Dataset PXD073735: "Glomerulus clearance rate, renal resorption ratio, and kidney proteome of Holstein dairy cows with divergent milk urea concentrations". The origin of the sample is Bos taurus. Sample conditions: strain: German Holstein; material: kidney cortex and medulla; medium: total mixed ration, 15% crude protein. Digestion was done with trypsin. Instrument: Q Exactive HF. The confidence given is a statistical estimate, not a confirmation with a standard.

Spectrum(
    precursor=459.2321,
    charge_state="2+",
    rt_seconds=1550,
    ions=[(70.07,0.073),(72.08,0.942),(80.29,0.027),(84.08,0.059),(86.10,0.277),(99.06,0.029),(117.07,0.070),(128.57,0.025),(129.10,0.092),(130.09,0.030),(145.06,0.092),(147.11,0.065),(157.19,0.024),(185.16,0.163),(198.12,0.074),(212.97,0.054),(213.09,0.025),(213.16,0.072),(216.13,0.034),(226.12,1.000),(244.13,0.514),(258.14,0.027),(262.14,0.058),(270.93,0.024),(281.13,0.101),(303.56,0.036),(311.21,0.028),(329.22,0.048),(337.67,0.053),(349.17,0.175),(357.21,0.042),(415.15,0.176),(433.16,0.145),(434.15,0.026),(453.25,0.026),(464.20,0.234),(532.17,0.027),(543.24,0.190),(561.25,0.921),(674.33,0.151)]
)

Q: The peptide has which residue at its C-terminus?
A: Lysine, K.

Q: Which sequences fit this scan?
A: GSVLPN(deam)SDK (almost certain)

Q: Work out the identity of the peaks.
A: 70.07: imm P, 72.08: imm V, 84.08: imm K-NH3, 86.10: imm L/I, 117.07: a2, 129.10: y1-H2O, 130.09: y1-NH3, 145.06: b2, 147.11: y1, 185.16: VL-CO internal, 213.09: PN(deam) internal, 213.16: VL internal, 216.13: a3, 226.12: b3-H2O, 244.13: b3, 262.14: y2, 281.13: y5++, 329.22: a4, 337.67: y6++, 349.17: y3, 357.21: b4, 415.15: PN(deam)SD internal, 464.20: y4, 543.24: y5-H2O, 561.25: y5, 674.33: y6

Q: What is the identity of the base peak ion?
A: m/z: 226.12 | Ion: b3-H2O | Description: the first 3 residues (GSV), charge 1+ after loss of water

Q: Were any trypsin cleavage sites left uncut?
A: None present.